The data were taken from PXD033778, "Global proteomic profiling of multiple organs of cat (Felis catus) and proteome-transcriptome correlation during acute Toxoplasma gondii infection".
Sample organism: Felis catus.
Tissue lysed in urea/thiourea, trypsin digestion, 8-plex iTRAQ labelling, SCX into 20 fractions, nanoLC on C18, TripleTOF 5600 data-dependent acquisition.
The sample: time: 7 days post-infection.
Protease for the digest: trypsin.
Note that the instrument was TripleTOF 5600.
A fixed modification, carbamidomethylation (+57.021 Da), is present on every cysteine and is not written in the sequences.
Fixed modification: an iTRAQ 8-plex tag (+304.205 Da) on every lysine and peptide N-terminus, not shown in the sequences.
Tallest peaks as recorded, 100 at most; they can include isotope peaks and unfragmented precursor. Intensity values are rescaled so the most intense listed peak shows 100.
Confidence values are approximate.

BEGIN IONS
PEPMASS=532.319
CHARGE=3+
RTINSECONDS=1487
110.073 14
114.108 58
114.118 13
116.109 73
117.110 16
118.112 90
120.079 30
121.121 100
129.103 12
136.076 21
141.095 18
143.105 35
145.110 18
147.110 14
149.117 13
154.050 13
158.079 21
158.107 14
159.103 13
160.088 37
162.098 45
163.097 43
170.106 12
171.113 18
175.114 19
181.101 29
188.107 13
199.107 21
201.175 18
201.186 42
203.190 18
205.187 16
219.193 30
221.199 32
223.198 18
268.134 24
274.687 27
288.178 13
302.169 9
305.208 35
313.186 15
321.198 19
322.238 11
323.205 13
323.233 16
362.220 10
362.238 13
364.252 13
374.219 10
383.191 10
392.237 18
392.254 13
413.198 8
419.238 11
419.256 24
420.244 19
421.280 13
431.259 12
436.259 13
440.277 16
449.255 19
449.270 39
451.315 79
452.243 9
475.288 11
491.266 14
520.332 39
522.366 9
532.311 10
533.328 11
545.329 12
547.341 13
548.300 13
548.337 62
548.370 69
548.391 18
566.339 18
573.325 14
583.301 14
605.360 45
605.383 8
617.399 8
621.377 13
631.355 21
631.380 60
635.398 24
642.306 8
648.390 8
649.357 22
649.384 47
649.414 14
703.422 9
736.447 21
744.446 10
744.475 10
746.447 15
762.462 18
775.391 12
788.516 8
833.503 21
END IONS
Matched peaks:
  451.315 y1+ +K
  548.370 y2+ +P
  274.687 y2++
  635.398 y3+ +S
  736.447 y4+ +T
  833.503 y5+ +P
  392.237 b1+ +S
  449.270 b2+ +G
  548.337 b3+ +V
  649.384 b4+ +T
  762.462 b5+ +I
  617.399 y3-H2O+
  431.259 b2-H2O+
  631.380 b4-H2O+
  744.446 b5-H2O+
  364.252 a1+
  520.332 a3+
  383.191 internal PTSP
  114.108 tag reporter
  114.118 tag reporter
  116.109 tag reporter
  117.110 tag reporter
  118.112 tag reporter
  121.121 tag reporter
Best candidate: SGVTIPTSPK, 90%
Mods: only the fixed ones | Chemical formula: C57[13C]14H123N17[15N]2O21 | Monoisotopic mass: 1593.9551 Da | Explained intensity: 41% | Cleavages seen: 9 of 9 | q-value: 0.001 | Source protein: Programmed cell death protein 4 (PDCD4, A0ABI7W1L7) | Measured neutral mass: 1593.935 Da